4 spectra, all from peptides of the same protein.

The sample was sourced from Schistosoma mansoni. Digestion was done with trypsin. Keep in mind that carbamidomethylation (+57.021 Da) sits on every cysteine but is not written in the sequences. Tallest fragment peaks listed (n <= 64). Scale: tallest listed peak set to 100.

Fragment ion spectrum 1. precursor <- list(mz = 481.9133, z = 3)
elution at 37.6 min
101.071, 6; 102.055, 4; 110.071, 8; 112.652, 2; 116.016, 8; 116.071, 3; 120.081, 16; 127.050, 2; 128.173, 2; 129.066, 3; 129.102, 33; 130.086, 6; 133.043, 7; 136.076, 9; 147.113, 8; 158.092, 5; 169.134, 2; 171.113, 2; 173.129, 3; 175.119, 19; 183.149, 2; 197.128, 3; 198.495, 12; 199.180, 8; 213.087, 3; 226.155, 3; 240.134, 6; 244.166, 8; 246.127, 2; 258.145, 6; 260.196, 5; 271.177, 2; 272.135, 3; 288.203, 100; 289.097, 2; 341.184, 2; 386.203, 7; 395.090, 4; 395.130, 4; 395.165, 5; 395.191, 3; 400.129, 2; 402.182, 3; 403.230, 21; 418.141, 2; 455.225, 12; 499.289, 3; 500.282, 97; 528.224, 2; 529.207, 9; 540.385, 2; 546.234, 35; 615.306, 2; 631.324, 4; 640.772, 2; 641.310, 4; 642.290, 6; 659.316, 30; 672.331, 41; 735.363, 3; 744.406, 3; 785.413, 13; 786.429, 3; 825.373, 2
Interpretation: KEQCLLGDPDLR
Assignment confidence: 0.99
Lower-ranked matches: -
Marked peaks: 175.119 y(1) +R | 288.203 y(2) +L | 403.230 y(3) +D | 500.282 y(4) +P | 615.306 y(5) +D | 672.331 y(6) +G | 785.413 y(7) +L | 258.145 b(2) +KE | 386.203 b(3) +Q | 546.234 b(4) +C | 659.316 b(5) +L | 158.092 y(1)-NH3 | 271.177 y(2)-NH3 | 240.134 b(2)-H2O | 528.224 b(4)-H2O | 529.207 b(4)-NH3 | 641.310 b(5)-H2O | 642.290 b(5)-NH3 | 631.324 a(5) | 171.113 internal LG | 213.087 internal DP | 289.097 internal QC | 400.129 internal EQC-H2O | 402.182 internal QCL | 418.141 internal EQC | 101.071 imm Q | 102.055 imm E | 133.043 imm C(cam)

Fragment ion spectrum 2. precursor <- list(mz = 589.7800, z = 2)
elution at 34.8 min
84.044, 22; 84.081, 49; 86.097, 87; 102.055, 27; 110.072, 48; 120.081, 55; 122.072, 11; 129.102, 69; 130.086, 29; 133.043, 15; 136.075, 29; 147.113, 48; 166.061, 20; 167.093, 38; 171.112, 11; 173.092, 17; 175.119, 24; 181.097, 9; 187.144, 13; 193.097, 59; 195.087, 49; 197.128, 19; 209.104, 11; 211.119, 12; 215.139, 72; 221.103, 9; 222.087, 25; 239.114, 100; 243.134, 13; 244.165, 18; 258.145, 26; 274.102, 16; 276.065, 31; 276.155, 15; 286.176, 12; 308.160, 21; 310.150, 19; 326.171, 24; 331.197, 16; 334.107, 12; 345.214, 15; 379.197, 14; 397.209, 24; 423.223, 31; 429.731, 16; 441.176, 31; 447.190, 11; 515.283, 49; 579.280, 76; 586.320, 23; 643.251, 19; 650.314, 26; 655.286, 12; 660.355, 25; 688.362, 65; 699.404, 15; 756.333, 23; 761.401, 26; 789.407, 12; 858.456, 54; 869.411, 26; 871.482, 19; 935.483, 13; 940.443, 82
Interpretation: THASDMLFEK
Assignment confidence: 0.99
Lower-ranked matches: -
Marked peaks: 147.113 y(1) +K | 276.155 y(2) +E | 423.223 y(3) +F | 869.411 y(7) | 940.443 y(8) +A | 239.114 b(2) +TH | 310.150 b(3) +A | 643.251 b(6) +SDM | 756.333 b(7) +L | 129.102 y(1)-H2O | 130.086 y(1)-NH3 | 258.145 y(2)-H2O | 221.103 b(2)-H2O | 211.119 a(2) | 274.102 internal ASD | 334.107 internal SDM | 447.190 internal SDML | 84.044 imm E-H2O | 84.081 imm K-NH3 | 86.097 imm L/I | 102.055 imm E | 110.072 imm H | 120.081 imm F
Looks chimeric with: GYTPTSLDTPK, charge 2, m/z 590.30; its peaks: 244.165 y(2) | 345.214 y(3) | 660.355 y(6) | 761.401 y(7) | 858.456 y(8)

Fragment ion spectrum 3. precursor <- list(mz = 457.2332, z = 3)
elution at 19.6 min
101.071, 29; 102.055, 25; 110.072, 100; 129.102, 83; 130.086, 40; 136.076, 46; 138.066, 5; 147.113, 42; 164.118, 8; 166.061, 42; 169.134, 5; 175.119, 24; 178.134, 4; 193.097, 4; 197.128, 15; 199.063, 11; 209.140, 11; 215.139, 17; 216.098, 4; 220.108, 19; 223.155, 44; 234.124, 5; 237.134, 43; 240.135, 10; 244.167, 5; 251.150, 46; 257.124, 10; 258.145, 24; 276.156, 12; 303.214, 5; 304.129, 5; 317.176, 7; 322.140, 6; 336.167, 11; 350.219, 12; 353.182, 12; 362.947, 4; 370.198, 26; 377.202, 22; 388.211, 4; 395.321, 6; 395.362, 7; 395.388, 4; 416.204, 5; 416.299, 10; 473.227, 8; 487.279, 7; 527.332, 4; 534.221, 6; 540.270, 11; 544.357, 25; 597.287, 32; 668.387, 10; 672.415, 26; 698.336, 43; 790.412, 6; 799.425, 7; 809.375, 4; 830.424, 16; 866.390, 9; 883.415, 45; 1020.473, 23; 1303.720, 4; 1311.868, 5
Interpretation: VHIHGQTGYTEK
Assignment confidence: 0.99
Lower-ranked matches: -
Marked peaks: 147.113 y(1) +K | 276.156 y(2) +E | 377.202 y(3) +T | 540.270 y(4) +Y | 597.287 y(5) +G | 698.336 y(6) +T | 883.415 y(8) +GQ | 1020.473 y(9) +H | 237.134 b(2) +VH | 350.219 b(3) +I | 487.279 b(4) +H | 830.424 b(8) | 129.102 y(1)-H2O | 130.086 y(1)-NH3 | 258.145 y(2)-H2O | 809.375 y(7)-NH3 | 866.390 y(8)-NH3 | 209.140 a(2) | 223.155 internal HI-CO | 251.150 internal HI | 304.129 internal TGY-H2O | 322.140 internal TGY | 388.211 internal HIH | 101.071 imm Q | 102.055 imm E | 110.072 imm H | 136.076 imm Y

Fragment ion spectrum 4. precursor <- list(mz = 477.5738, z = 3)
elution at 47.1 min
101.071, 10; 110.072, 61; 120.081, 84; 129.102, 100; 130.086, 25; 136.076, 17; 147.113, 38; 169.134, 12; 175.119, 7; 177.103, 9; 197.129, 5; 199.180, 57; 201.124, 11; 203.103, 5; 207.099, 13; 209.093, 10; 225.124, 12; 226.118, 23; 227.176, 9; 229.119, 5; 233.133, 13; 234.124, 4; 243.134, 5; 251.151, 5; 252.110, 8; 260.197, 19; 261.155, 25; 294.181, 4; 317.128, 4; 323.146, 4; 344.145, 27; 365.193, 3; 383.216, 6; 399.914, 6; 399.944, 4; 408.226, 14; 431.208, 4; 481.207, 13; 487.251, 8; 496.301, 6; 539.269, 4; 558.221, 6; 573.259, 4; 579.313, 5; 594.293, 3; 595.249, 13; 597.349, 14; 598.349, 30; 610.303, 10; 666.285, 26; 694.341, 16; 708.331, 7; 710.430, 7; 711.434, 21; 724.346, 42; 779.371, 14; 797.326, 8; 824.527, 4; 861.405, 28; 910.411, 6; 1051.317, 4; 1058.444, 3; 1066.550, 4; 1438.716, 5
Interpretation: ILDDIHNAMFNK
Assignment confidence: 0.99
Lower-ranked matches: -
Marked peaks: 147.113 y(1) +K | 261.155 y(2) +N | 408.226 y(3) +F | 539.269 y(4) +M | 610.303 y(5) +A | 724.346 y(6) +N | 861.405 y(7) +H | 431.208 y(7)++ | 227.176 b(2) +IL | 129.102 y(1)-H2O | 130.086 y(1)-NH3 | 199.180 a(2) | 201.124 internal LD-CO | 229.119 internal LD | 251.151 internal IH | 252.110 internal HN | 317.128 internal NAM | 323.146 internal HNA | 344.145 internal LDD | 365.193 internal IHN | 481.207 internal DDIH | 110.072 imm H | 120.081 imm F

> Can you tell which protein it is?
Proline--tRNA ligase (A0A3Q0KMZ1).

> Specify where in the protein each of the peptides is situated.
THASDMLFEK (158-167), VHIHGQTGYTEK (513-524), KEQCLLGDPDLR (648-659), ILDDIHNAMFNK (1228-1239).

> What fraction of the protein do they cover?
Residues covered: 46; residues in the protein: 1346; coverage: 3%.